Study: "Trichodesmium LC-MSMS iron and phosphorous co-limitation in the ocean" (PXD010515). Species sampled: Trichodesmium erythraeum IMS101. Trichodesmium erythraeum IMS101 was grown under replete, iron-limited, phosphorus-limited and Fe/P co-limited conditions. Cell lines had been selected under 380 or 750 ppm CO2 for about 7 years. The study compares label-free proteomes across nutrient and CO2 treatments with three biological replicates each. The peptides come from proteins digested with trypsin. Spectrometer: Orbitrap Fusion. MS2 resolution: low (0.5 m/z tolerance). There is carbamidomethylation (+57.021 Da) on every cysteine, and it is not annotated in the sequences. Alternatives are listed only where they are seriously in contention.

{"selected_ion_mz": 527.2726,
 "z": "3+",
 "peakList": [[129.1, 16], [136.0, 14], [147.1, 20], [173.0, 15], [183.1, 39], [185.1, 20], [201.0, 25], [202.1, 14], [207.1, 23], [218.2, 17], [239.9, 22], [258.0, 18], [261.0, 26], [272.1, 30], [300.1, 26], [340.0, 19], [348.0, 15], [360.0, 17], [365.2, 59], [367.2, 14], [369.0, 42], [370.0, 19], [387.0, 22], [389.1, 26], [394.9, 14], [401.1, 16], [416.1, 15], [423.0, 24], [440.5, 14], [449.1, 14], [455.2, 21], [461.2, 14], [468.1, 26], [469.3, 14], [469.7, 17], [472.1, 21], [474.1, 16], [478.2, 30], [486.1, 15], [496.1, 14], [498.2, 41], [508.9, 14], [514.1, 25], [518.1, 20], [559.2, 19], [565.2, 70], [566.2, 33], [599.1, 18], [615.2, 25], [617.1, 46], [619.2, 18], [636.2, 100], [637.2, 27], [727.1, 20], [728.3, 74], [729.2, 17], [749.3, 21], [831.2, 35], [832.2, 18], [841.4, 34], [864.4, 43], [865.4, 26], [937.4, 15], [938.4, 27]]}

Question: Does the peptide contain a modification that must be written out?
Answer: Negative.

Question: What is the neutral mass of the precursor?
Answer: 1578.796 Da [(m/z − 1.00728) × 3].

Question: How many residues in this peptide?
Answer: Peptide length = 14 residues.

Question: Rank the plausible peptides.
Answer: VMEQEVDIASLFAK, almost certain, 99%

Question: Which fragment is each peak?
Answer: 147.1 (y1), 183.1 (y3 2+), 201.0 (y2-NH3), 218.2 (y2), 365.2 (y3), 416.1 (b7 2+), 461.2 (y4-NH3), 478.2 (y4), 565.2 (y5), 566.2 (y5 iso1), 599.1 (b5-H2O or b11-H2O 2+), 617.1 (b5), 619.2 (y6-NH3), 636.2 (y6), 637.2 (y6 iso1), 749.3 (y7), 831.2 (b7), 832.2 (b7 iso1), 864.4 (y8), 865.4 (y8 iso1)

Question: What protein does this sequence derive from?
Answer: Peptidase-like (Tery_1974, Q113U9), residues 606 to 619; it is shared, with other genes numbering 1.

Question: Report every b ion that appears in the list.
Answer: b5 and b7.

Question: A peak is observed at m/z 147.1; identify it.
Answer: m/z 147.1 = y1; the last residue (K), charge 1+.

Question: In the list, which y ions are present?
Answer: y1, y2, y3, y4, y5, y6, y7 and y8.